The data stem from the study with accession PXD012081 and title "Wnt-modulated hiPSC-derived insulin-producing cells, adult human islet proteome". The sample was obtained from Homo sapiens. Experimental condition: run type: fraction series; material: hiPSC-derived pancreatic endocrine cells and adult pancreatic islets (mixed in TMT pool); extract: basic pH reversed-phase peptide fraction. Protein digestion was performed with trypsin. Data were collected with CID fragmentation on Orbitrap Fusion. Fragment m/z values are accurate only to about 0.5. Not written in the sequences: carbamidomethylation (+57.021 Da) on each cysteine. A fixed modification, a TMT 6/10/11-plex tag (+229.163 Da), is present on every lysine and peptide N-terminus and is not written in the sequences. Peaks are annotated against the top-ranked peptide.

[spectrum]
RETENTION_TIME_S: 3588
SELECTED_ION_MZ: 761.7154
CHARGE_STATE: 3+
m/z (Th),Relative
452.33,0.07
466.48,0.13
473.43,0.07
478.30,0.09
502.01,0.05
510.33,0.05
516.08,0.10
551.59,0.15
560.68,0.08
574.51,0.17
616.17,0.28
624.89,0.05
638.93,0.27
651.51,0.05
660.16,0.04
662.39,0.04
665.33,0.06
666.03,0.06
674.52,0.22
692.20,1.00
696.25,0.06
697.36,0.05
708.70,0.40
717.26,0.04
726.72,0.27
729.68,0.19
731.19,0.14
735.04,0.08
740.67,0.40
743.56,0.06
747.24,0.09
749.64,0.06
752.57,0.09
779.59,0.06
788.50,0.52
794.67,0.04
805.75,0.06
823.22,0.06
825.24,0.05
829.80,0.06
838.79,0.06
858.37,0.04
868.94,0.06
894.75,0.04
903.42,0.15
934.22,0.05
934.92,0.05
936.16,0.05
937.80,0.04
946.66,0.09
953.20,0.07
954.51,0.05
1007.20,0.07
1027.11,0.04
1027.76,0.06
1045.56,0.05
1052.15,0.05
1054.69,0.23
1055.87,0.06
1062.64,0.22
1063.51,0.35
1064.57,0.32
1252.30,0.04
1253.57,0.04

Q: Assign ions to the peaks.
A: 478.30 = y4 | 823.22 = y7 +DTE | 868.94 = y13++ | 574.51 = b5++ | 638.93 = b6++ +E | 674.52 = b7++ +A | 731.19 = b8++ +L | 788.50 = b9++ +D | 903.42 = b11++ +TE

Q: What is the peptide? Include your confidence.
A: {"WMKNEEALDTESSER": "very strong"}